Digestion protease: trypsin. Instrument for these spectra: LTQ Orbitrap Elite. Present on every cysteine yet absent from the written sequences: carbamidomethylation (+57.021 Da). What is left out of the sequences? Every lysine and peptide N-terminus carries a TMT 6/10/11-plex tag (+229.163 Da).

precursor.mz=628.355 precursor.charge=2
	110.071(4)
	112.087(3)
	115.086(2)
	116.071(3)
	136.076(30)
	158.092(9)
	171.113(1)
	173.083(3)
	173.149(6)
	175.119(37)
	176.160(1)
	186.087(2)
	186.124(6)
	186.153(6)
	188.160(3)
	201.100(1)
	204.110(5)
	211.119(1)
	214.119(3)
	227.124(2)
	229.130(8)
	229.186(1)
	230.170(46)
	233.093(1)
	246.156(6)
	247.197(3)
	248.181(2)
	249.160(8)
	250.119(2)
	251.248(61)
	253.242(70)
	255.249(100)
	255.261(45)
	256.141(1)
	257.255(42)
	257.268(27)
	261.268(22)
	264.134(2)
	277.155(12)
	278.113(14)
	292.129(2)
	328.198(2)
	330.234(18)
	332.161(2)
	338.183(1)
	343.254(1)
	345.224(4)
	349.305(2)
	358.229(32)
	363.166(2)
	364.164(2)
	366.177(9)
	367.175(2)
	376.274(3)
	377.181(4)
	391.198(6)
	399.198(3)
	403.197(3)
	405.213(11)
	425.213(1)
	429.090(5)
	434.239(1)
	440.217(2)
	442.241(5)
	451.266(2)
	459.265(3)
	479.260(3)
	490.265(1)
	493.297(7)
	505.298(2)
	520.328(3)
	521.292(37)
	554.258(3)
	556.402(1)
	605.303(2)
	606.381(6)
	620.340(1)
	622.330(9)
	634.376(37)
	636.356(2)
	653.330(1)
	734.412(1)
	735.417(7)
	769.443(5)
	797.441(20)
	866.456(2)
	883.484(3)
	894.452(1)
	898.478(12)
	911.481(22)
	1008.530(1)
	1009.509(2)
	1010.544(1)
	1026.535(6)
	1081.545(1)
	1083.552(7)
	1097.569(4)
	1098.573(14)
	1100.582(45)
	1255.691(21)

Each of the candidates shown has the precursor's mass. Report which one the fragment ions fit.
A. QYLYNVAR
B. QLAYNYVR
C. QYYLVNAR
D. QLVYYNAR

Answer: A (QYLYNVAR). Matching b and y ions: 13 for A, 3 for B, 9 for C and 5 for D.

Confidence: 0.99
What each peak is:
112.087  imm(R-NH3)
136.076  imm(Y)
158.092  y1-NH3
175.119  y1
229.130  y2-NH3
230.170  whole tag
246.156  y2
328.198  y3-NH3
330.234  a1
345.224  y3
358.229  b1
377.181  int. YNV
391.198  int. LYN
440.217  int. YLY
442.241  y4-NH3
459.265  y4
490.265  int. LYNV
493.297  a2
521.292  b2
554.258  int. YLYN
605.303  y5-NH3
606.381  a3
622.330  y5
634.376  b3
735.417  y6
769.443  a4
797.441  b4
883.484  a5
894.452  b5-NH3
898.478  y7
911.481  b5
1010.544  b6